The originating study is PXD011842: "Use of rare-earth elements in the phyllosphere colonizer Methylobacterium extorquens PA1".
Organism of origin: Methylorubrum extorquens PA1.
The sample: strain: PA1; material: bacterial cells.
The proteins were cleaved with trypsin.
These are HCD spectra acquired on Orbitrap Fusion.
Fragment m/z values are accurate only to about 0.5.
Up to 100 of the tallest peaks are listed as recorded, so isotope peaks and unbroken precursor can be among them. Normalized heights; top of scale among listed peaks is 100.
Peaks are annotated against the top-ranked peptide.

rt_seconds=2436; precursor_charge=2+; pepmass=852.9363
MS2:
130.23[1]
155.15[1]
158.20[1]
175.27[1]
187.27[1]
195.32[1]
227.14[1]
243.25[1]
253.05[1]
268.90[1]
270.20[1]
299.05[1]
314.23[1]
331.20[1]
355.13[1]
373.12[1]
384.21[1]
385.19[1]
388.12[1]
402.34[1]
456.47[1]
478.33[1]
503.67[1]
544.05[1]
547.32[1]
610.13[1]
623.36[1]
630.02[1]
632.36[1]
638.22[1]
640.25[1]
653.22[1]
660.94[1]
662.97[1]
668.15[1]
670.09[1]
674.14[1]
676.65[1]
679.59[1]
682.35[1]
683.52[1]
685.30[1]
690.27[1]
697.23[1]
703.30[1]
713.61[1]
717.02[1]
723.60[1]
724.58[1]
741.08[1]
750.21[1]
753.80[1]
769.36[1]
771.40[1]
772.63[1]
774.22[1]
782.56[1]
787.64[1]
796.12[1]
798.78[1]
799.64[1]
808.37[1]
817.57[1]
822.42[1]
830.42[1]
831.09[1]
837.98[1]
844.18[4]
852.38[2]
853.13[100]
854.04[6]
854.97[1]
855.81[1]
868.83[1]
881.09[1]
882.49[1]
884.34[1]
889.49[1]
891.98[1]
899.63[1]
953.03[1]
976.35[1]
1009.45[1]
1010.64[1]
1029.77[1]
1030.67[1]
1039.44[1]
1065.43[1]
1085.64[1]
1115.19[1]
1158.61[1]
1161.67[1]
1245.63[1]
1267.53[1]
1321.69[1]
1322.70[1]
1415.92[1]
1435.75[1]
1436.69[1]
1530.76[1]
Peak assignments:
175.27: y_1 +R
547.32: y_5
1009.45: y_9
1321.69: y_12 +PNT
1435.75: y_13 +N
270.20: b_2 +IR
384.21: b_3 +N
882.49: b_8
1158.61: b_10 +FE
1245.63: b_11 +S
1530.76: b_14 +VVS
844.18: parent-H2O++
385.19: b_3 13C
1322.70: y_12 13C
1436.69: y_13 13C
Proposed peptide: IRNPNTGEFESVVSR, 0.99
Modified residues: none | Molecular formula: C72H117N23O25 | Mass error: -0.6 ppm | Share of listed intensity explained: 8% | Neutral mass: 1703.858 Da